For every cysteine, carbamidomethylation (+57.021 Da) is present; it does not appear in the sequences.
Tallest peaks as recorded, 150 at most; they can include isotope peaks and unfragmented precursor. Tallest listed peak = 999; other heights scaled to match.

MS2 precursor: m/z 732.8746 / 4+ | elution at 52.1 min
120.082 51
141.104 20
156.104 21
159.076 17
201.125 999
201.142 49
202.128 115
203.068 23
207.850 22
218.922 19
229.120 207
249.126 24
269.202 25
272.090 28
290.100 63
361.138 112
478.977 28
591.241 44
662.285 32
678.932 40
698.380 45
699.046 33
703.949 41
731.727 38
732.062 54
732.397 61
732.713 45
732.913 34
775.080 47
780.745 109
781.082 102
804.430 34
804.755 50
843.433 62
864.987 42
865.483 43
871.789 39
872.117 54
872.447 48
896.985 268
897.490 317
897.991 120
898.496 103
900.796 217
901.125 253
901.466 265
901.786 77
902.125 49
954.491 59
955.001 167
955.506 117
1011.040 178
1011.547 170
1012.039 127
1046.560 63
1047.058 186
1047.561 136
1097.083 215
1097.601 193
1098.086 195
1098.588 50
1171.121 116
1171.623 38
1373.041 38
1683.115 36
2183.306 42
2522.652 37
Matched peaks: 896.985 (y15(2+)), 954.491 (y16(2+) +D), 1011.040 (y17(2+) +L), 1046.560 (y18(2+) +A), 1097.083 (y19(2+) +T), 780.745 (y20(3+) +F), 804.430 (y21(3+) +A), 871.789 (y23(3+) +SD), 900.796 (y24(3+) +S), 229.120 (b2 +DI), 864.987 (y15-CH4SO(2+)), 1171.121 (b22-H2O(2+)), 201.125 (a2), 203.068 (SD internal), 249.126 (FT internal), 272.090 (SSD-H2O internal), 290.100 (SSD internal), 361.138 (SSDA internal), 120.082 (imm(F)), 202.128 (a2 iso1), 781.082 (y20(3+) iso1), 865.483 (y15-CH4SO(2+) iso1), 872.117 (y23(3+) iso1), 872.447 (y23(3+) iso2), 897.490 (y15(2+) iso1), 897.991 (y15(2+) iso2), 898.496 (y15(2+) iso3), 901.125 (y24(3+) iso1), 901.466 (y24(3+) iso2), 1011.547 (y17(2+) iso1), 1171.623 (b22-H2O(2+) iso1)
Leading candidate: DISSDAFTALDPLGDKEIKDVKEM(ox)FK (prob. 90%)
Mods: oxidation on M24
Molecular formula: C129H206N30O45S
Theoretical neutral mass: 2927.4474 Da
Explained intensity: 66%
Bond coverage: 9 of 25
From protein: Disabled homolog 2 (DAB2, P98082)
Position in protein: 631-656
Protein's organism: Homo sapiens
Neutral mass: 2927.469 Da

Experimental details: The sample comes from Homo sapiens. Protease used: trypsin. The technique used to fragment the peptides was HCD.